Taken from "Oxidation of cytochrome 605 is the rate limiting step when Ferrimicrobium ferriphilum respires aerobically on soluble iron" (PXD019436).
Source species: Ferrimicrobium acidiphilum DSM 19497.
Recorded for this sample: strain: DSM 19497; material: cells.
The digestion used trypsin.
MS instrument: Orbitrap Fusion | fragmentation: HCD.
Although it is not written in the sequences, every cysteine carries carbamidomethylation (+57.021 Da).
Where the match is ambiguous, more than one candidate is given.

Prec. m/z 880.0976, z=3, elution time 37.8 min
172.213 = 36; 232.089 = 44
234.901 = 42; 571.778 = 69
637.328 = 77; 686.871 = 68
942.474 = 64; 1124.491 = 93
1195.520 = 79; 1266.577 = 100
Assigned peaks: 1124.491 [y10] | 1195.520 [y11] | 1266.577 [y12]
Candidates, best first:
1. VGFLEANEGATAIVAASCQTTDGLSR (prob. 0.60)
2. something else (prob. 0.40)
Neutral mass: 2637.271 Da